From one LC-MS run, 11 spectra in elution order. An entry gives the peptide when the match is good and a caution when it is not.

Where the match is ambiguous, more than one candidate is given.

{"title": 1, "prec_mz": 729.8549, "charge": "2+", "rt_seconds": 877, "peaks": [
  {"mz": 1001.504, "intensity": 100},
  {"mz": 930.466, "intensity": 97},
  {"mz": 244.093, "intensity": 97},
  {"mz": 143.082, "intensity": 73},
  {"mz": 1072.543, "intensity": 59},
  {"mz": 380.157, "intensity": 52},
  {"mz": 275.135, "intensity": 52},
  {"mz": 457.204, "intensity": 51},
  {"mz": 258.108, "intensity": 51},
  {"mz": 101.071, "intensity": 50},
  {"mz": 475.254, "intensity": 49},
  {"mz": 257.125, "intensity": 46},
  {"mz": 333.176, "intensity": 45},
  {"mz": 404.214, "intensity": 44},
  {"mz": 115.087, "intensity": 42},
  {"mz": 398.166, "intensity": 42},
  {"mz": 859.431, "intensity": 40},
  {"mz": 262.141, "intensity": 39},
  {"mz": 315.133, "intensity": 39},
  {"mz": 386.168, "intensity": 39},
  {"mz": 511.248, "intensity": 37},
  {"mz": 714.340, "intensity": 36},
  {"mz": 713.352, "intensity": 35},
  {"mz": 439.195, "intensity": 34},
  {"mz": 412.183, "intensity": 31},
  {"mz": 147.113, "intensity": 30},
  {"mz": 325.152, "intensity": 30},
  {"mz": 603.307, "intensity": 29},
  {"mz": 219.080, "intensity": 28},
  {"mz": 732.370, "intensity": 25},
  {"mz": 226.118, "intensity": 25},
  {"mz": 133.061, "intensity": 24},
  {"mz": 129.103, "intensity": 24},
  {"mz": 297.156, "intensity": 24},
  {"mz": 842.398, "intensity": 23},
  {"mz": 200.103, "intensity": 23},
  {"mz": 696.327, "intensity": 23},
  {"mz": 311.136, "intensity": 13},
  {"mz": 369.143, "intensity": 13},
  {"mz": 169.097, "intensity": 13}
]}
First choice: AADQAAAQQQAAADK isolated at M+1
Probability correct: 0.99
Intensity explained: 74%
Order taken from the database: none
Fragment matches: 147.113 -> y1 | 262.141 -> y2 | 333.176 -> y3 | 404.214 -> y4 | 475.254 -> y5 | 603.307 -> y6 | 859.431 -> y8 | 930.466 -> y9 | 1001.504 -> y10 | 1072.543 -> y11 | 143.082 -> b2 | 258.108 -> b3 | 386.168 -> b4 | 457.204 -> b5 | 129.103 -> y1-H2O | 713.352 -> y7-H2O | 714.340 -> y7-NH3 | 842.398 -> y8-NH3 | 369.143 -> b4-NH3 | 439.195 -> b5-H2O | 115.087 -> a2 | 200.103 -> internal QA | 244.093 -> internal DQ | 257.125 -> internal QQ | 315.133 -> internal ADQ | 101.071 -> Q immonium

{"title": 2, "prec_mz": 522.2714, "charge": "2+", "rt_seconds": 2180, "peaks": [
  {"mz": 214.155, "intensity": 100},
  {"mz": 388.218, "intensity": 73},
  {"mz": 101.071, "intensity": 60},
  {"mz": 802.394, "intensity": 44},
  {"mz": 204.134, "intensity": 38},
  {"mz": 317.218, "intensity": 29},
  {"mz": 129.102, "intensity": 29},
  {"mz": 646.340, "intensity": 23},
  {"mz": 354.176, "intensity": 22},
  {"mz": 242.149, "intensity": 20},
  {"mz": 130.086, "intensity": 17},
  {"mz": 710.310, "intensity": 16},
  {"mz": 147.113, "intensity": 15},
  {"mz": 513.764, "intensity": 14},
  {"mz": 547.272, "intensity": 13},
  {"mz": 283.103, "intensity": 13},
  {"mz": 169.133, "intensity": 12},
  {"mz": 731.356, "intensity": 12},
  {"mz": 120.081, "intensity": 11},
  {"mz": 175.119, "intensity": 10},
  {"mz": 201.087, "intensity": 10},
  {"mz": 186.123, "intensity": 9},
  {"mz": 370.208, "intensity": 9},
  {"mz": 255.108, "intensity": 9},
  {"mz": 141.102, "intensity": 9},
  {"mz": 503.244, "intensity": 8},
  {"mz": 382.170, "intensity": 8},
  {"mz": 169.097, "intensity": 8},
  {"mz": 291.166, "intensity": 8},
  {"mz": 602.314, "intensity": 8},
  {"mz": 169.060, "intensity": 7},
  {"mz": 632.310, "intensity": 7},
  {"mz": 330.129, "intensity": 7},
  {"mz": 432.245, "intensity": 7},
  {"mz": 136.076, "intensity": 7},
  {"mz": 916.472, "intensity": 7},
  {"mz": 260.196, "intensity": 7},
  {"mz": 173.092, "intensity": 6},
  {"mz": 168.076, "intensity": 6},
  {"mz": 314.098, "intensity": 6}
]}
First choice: [Carbamidomethyl]-ALAEVDPSGK
Probability correct: 0.70
Other contenders: anything else 0.30
Fragment matches: 147.113 -> y1 | 204.134 -> y2 | 291.166 -> y3 | 388.218 -> y4 | 503.244 -> y5 | 602.314 -> y6 | 731.356 -> y7 | 802.394 -> y8 | 242.149 -> b2 | 129.102 -> y1-H2O | 130.086 -> y1-NH3 | 186.123 -> y2-H2O | 370.208 -> y4-H2O | 101.071 -> a1 | 214.155 -> a2 | 173.092 -> internal AE-CO | 201.087 -> internal AE

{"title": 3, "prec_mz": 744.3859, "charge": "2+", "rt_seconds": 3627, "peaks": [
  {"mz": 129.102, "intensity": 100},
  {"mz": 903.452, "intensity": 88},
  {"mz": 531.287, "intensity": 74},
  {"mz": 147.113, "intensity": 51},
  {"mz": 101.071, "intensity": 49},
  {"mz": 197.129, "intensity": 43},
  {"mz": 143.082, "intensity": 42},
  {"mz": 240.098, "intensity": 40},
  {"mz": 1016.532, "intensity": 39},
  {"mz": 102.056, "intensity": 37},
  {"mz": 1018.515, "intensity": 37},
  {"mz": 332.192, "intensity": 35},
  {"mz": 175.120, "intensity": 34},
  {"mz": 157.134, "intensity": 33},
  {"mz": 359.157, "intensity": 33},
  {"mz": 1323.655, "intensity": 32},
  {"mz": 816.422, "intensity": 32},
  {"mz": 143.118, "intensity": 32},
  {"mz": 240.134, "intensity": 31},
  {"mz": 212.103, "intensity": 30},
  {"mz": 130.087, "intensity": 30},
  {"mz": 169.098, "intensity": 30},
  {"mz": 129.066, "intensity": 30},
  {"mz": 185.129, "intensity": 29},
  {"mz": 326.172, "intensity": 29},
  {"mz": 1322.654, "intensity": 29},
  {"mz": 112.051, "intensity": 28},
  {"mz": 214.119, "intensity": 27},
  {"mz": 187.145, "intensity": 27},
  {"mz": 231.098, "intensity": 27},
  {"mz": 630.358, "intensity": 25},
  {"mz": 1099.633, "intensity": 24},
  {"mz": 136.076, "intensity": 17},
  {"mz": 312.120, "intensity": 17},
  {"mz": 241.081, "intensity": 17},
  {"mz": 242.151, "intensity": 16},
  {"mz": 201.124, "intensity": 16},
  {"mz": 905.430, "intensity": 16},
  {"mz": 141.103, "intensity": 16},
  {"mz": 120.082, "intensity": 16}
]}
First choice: ITEQISDAVGAAGQK
Probability correct: 0.99
Mass error: -3.7 ppm
Intensity explained: 53%
Order taken from the database: I1-Q4, D7-A8, G10-A12, G13-Q14
Fragment matches: 147.113 -> y1 | 332.192 -> y3 | 531.287 -> y6 | 630.358 -> y7 | 816.422 -> y9 | 903.452 -> y10 | 1016.532 -> y11 | 129.102 -> y1-H2O | 130.087 -> y1-NH3 | 197.129 -> b2-H2O | 326.172 -> b3-H2O | 1323.655 -> b14-H2O | 187.145 -> a2 | 359.157 -> internal TEQ | 101.071 -> Q immonium | 102.056 -> E immonium

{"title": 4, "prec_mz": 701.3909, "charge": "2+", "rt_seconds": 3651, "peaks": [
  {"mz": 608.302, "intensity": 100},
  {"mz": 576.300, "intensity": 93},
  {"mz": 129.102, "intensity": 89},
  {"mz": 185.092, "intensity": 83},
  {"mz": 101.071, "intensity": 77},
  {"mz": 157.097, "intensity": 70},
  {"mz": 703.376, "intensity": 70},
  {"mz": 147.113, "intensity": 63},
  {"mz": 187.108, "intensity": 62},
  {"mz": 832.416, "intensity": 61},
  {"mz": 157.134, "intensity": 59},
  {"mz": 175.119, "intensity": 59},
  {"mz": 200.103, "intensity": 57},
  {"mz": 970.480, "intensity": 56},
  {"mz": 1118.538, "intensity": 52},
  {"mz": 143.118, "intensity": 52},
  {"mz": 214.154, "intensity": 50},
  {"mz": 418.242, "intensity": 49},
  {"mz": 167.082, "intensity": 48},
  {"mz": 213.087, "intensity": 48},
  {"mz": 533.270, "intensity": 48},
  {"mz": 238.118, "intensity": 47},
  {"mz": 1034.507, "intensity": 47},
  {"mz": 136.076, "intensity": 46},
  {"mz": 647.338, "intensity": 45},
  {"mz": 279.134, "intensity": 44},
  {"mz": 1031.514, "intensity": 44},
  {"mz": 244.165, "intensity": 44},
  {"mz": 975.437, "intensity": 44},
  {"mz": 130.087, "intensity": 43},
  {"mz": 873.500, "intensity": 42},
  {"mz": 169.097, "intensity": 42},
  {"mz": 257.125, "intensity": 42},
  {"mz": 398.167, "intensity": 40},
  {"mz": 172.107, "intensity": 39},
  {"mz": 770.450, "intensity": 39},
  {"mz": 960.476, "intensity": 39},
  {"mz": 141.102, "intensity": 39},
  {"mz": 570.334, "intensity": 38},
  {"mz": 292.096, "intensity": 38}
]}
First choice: QTAGGILLAPTSSGK isolated at M+1
Probability correct: 0.75
Other contenders: Q[Deamidated]TAGGILLAPTSSGK 0.05; anything else 0.20
Fragment matches under the best match: 147.113 -> y1 | 576.300 -> y6 | 647.338 -> y7 | 873.500 -> y9 | 129.102 -> y1-H2O | 130.087 -> y1-NH3 | 187.108 -> y2-NH3 | 213.087 -> b2-NH3 | 398.167 -> b5-NH3 | 101.071 -> a1

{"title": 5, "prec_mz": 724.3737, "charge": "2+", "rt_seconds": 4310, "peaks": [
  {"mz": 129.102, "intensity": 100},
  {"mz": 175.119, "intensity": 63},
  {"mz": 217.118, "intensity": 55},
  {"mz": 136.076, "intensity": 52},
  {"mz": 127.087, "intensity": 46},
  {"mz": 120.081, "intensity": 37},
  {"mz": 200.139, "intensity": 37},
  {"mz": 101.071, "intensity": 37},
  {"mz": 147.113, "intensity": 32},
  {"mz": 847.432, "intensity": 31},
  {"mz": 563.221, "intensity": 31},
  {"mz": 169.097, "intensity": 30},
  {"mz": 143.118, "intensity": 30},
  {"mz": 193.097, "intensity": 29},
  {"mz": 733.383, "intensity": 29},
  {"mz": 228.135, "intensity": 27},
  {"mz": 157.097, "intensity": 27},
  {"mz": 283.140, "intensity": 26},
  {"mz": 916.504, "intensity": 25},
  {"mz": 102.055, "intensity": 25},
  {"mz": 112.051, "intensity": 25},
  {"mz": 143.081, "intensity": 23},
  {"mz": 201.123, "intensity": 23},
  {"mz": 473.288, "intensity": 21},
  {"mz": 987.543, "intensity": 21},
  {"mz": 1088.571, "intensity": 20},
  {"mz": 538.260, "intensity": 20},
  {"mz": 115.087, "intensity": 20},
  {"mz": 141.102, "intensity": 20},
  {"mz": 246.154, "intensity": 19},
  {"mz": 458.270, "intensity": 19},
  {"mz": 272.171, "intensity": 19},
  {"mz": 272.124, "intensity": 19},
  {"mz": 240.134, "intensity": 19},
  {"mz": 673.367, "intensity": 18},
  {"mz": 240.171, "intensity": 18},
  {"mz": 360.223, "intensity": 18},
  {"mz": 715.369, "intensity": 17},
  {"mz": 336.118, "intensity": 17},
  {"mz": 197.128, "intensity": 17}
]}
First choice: GVDSTAAATEALAAAK isolated at M+1
Probability correct: 0.80
Other contenders: anything else 0.20
Fragment matches: 147.113 -> y1 | 360.223 -> y4 | 916.504 -> y10 | 987.543 -> y11 | 157.097 -> b2 | 272.124 -> b3 | 200.139 -> y2-H2O | 201.123 -> y2-NH3 | 129.102 -> a2 | 715.369 -> prec-NH3^2 | 102.055 -> E immonium

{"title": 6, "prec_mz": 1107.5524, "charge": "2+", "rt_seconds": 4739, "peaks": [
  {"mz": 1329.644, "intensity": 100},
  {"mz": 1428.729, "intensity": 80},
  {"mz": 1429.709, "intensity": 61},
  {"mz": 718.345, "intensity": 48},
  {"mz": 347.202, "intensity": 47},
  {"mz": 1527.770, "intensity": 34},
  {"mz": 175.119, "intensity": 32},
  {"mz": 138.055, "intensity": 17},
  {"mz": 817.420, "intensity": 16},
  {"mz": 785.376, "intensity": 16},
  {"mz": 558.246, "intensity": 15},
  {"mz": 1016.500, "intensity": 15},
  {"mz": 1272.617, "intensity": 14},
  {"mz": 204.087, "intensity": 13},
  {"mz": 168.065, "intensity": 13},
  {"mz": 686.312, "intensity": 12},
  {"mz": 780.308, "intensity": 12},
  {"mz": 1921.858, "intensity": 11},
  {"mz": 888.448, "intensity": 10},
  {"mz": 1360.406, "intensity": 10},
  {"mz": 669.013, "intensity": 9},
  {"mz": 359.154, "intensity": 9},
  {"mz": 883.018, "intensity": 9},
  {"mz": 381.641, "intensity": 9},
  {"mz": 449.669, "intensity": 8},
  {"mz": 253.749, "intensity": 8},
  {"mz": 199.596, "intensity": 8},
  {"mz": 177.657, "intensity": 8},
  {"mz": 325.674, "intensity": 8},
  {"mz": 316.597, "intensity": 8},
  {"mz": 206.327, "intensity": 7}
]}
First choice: AADTAQQVVGGAQQAVGGAADTAR isolated at M+1
Probability correct: 0.99
Intensity explained: 67%
Order taken from the database: A1-T4, A5-Q6, G11-Q13, G17-D21, T22-A23
Fragment matches: 175.119 -> y1 | 347.202 -> y3 | 718.345 -> y8 | 817.420 -> y9 | 888.448 -> y10 | 1016.500 -> y11 | 1272.617 -> y14 | 1329.644 -> y15 | 1428.729 -> y16 | 1527.770 -> y17 | 359.154 -> b4 | 558.246 -> b6 | 686.312 -> b7 | 785.376 -> b8

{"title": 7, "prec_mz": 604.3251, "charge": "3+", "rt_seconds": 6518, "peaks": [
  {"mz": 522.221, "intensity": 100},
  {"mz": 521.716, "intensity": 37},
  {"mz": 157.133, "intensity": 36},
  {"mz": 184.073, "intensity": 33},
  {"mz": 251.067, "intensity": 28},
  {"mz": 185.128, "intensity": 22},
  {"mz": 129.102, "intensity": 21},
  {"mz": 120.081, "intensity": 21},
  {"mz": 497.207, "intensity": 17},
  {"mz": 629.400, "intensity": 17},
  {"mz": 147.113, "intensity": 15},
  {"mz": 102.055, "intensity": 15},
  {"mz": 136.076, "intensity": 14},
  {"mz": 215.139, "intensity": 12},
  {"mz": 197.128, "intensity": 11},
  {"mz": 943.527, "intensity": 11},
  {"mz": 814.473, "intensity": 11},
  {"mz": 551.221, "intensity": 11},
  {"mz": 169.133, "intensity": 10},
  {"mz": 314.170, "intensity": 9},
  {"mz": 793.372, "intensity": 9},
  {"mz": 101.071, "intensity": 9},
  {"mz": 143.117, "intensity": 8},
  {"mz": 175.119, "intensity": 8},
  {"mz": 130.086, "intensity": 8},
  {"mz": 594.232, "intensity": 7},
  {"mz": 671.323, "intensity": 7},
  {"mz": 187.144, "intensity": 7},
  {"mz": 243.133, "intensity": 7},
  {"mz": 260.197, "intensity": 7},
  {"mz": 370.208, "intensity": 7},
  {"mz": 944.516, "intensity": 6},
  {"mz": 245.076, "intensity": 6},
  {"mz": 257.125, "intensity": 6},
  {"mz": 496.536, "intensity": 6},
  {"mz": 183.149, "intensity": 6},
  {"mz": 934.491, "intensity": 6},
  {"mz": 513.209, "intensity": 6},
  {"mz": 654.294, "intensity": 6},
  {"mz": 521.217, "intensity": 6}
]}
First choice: AIELEDPVENAGAQLIK isolated at M+1
Probability correct: 0.99
Intensity explained: 35%
Order taken from the database: A1-I2, L4-D6, P7-V8, N10-A11, G12-Q14
Fragment matches: 147.113 -> y1 | 260.197 -> y2 | 187.144 -> y3^2 | 629.400 -> y6 | 814.473 -> y8 | 943.527 -> y9 | 185.128 -> b2 | 314.170 -> b3 | 671.323 -> b6 | 129.102 -> y1-H2O | 130.086 -> y1-NH3 | 157.133 -> a2 | 257.125 -> internal GAQ | 370.208 -> internal GAQL | 101.071 -> Q immonium | 102.055 -> E immonium

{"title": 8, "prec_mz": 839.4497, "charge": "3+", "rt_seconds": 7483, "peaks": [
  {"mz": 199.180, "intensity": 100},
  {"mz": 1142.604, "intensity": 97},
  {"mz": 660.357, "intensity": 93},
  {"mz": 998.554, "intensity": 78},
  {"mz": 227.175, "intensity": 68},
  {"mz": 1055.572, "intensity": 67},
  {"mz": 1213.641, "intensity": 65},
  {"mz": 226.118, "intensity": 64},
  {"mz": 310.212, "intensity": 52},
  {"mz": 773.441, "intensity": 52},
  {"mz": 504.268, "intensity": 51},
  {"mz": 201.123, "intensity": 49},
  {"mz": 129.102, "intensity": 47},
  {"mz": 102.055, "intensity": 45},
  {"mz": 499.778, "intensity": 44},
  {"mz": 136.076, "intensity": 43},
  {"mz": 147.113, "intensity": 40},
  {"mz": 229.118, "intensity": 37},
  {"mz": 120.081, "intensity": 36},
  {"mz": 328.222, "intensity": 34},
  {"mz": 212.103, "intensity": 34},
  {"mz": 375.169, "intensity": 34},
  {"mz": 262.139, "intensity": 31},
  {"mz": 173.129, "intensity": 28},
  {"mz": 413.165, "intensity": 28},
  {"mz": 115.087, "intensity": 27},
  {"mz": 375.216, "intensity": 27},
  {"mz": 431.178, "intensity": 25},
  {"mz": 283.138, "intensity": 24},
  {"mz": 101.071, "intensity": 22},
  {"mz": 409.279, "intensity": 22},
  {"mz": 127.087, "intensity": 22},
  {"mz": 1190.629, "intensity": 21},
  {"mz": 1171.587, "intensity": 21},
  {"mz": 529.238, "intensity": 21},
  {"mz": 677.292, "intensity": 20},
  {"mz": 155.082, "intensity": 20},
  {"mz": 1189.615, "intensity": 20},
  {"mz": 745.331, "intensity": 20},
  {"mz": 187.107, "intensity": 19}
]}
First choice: LLTVSPNYATEIASGPQLGVELDK isolated at M+1
Probability correct: 0.99
Intensity explained: 86%
Order taken from the database: V4-E11, P16-Q17, G19-V20, E21-L22
Fragment matches: 147.113 -> y1 | 262.139 -> y2 | 504.268 -> y4 | 660.357 -> y6 | 773.441 -> y7 | 998.554 -> y9 | 499.778 -> y9^2 | 1055.572 -> y10 | 1142.604 -> y11 | 1213.641 -> y12 | 227.175 -> b2 | 328.222 -> b3 | 1189.615 -> b11 | 129.102 -> y1-H2O | 310.212 -> b3-H2O | 409.279 -> b4-H2O | 199.180 -> a2 | 127.087 -> internal GP-CO | 155.082 -> internal GP | 173.129 -> internal TV-CO | 187.107 -> internal VS | 201.123 -> internal TV | 212.103 -> internal PN | 226.118 -> internal PQ | 229.118 -> internal VE | 283.138 -> internal GPQ | 375.169 -> internal PNY | 101.071 -> Q immonium | 102.055 -> E immonium | 136.076 -> Y immonium | 1190.629 -> b11 isotope

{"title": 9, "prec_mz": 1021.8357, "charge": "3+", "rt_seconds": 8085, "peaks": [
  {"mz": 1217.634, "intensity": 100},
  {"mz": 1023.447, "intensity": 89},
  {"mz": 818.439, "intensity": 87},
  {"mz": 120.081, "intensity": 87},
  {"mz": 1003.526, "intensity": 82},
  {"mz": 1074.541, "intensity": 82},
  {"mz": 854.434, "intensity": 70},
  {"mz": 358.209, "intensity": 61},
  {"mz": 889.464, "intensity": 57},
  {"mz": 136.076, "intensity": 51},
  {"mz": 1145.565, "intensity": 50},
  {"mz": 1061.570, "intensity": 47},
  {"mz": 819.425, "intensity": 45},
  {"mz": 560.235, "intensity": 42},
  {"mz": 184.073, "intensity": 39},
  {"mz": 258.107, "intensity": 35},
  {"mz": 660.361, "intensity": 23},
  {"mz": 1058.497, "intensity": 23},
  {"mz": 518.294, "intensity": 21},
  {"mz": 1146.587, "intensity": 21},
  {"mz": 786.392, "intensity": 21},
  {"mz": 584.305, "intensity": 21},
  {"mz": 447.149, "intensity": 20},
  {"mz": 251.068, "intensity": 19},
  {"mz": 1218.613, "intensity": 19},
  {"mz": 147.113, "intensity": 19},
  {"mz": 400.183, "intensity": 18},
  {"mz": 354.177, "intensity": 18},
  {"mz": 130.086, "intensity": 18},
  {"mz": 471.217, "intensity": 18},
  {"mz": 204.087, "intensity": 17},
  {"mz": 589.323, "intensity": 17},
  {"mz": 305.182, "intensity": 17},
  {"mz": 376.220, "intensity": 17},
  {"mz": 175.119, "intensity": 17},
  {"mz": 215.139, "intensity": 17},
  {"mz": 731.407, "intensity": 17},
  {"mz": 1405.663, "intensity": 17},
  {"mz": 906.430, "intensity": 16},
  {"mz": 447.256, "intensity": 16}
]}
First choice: GLNDALGGAASVFSGGASGAADAAANASAAAAAASAK isolated at M+1
Probability correct: 0.90
Intensity explained: 36%
Order taken from the database: G1-D4, G7-A25, N26-A27, S35-A36
Fragment matches: 147.113 -> y1 | 305.182 -> y3 | 376.220 -> y4 | 447.256 -> y5 | 518.294 -> y6 | 731.407 -> y9 | 818.439 -> y10 | 1003.526 -> y12 | 400.183 -> b4 | 471.217 -> b5 | 584.305 -> b6 | 130.086 -> y1-NH3 | 358.209 -> y4-H2O | 258.107 -> internal AAD | 120.081 -> F immonium

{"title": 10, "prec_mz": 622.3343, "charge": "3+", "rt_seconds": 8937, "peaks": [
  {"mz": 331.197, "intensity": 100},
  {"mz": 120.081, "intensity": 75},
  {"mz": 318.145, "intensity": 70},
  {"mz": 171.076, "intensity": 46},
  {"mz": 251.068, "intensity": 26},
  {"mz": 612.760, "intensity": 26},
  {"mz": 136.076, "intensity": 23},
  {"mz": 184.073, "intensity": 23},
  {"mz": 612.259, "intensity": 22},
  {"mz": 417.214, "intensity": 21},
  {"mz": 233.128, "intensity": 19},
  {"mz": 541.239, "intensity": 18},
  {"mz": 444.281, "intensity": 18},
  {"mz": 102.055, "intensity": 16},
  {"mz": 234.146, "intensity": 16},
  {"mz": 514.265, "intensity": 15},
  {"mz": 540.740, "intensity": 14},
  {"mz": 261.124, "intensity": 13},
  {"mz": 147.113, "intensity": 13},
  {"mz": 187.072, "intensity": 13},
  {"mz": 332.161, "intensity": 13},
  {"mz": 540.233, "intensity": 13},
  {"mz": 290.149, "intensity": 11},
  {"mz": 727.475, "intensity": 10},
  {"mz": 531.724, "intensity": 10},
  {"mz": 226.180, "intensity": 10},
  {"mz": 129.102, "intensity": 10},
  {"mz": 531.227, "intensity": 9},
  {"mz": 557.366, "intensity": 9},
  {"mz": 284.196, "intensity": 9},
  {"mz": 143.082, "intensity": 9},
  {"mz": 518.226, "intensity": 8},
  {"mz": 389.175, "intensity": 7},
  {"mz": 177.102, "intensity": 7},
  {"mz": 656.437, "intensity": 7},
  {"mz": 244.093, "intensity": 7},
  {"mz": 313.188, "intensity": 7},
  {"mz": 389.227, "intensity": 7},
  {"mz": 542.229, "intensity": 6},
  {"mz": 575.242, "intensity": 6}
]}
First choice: [Delta:H(2)C(2)]-SGFVPYAGEGFAVLIPSK
Probability correct: 0.90
Mass error: +2.1 ppm
Intensity explained: 74%
Order taken from the database: S1-G2, Y6-F11
Fragment matches: 147.113 -> y1 | 234.146 -> y2 | 331.197 -> y3 | 444.281 -> y4 | 557.366 -> y5 | 656.437 -> y6 | 727.475 -> y7 | 171.076 -> b2 | 318.145 -> b3 | 417.214 -> b4 | 514.265 -> b5 | 129.102 -> y1-H2O | 313.188 -> y3-H2O | 143.082 -> a2 | 290.149 -> a3 | 187.072 -> internal GE | 233.128 -> internal PY-CO | 244.093 -> internal GEG | 261.124 -> internal PY | 284.196 -> internal AVL | 332.161 -> internal PYA | 518.226 -> internal PYAGE | 575.242 -> internal PYAGEG | 102.055 -> E immonium | 120.081 -> F immonium | 136.076 -> Y immonium

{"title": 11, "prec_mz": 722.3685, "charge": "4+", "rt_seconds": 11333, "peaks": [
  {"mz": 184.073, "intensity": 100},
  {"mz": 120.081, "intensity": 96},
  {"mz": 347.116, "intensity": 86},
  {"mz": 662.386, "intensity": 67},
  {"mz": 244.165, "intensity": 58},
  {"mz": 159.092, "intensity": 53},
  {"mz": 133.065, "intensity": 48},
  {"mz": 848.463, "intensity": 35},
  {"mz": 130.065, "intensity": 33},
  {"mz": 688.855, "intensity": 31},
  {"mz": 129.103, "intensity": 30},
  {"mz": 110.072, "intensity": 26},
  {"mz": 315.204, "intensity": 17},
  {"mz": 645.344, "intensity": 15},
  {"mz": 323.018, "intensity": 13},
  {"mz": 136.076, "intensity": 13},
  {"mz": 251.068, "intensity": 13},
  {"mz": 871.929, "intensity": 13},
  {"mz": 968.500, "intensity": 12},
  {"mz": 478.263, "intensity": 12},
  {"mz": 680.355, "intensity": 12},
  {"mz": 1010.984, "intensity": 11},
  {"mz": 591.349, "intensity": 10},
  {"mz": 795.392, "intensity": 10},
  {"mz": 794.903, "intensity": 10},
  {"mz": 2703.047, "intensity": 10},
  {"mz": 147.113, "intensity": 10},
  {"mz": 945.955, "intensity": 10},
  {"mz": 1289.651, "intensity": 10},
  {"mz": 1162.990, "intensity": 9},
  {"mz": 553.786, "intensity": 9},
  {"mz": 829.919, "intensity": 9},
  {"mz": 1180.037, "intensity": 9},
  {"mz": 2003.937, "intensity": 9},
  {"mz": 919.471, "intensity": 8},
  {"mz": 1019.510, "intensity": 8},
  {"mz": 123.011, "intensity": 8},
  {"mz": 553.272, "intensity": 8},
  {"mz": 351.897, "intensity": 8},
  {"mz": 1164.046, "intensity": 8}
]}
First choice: KGPIENLTDHLASPDSTNFWAIYAPK isolated at M+1
Probability correct: 0.90
Intensity explained: 55%
Order taken from the database: K1-D9, H10-A12, P14-D15, S16-N18
Fragment matches: 147.113 -> y1 | 244.165 -> y2 | 315.204 -> y3 | 478.263 -> y4 | 591.349 -> y5 | 662.386 -> y6 | 848.463 -> y7 | 968.500 -> b9 | 645.344 -> b12^2 | 688.855 -> b13^2 | 794.903 -> b15^2 | 945.955 -> b18^2 | 129.103 -> y1-H2O | 680.355 -> b13-NH3^2 | 1010.984 -> b19-NH3^2 | 110.072 -> H immonium | 120.081 -> F immonium | 136.076 -> Y immonium | 159.092 -> W immonium

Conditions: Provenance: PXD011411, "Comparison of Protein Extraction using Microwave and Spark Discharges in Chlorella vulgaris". Sample from Chlorella vulgaris. Sample conditions: material: whole cells; treatment: spark discharge; extract: pellet; time: directly processed. The digestion used trypsin. Note that the data were acquired on Q Exactive with HCD fragmentation.